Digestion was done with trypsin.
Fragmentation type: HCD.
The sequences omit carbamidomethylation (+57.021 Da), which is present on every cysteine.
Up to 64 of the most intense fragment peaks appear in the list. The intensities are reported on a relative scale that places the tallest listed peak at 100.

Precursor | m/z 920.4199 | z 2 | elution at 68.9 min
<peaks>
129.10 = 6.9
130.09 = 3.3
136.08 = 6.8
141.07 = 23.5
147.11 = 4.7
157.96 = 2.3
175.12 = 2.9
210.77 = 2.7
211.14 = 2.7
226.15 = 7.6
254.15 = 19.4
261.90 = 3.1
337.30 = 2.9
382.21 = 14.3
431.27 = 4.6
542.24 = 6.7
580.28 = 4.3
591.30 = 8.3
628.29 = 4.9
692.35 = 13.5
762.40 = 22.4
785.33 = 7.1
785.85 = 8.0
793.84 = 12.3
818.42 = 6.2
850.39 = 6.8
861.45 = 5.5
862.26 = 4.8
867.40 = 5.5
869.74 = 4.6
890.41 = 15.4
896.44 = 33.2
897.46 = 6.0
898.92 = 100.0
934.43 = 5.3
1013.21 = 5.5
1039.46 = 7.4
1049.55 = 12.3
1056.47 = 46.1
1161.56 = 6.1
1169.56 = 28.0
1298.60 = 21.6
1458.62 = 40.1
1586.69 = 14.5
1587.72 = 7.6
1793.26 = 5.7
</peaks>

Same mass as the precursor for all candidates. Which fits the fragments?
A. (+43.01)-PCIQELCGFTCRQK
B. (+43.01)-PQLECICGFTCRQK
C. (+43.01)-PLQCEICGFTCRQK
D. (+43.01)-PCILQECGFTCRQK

Option C, (+43.01)-PLQCEICGFTCRQK. How many b and y ions match? 11 for A, 11 for B, 16 for C and 8 for D.

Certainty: 99%
Peak annotations:
129.10	y(1)-H2O+
130.09	y(1)-NH3+
141.07	b(1)+
147.11	y(1)+
226.15	a(2)+
254.15	b(2)+
382.21	b(3)+
431.27	y(3)+
542.24	b(4)+
591.30	y(4)+
692.35	y(5)+
785.33	y(12)-NH3++
793.84	y(12)++
850.39	y(13)++
896.44	y(7)+
1056.47	y(8)+
1169.56	y(9)+
1298.60	y(10)+
1458.62	y(11)+
1586.69	y(12)+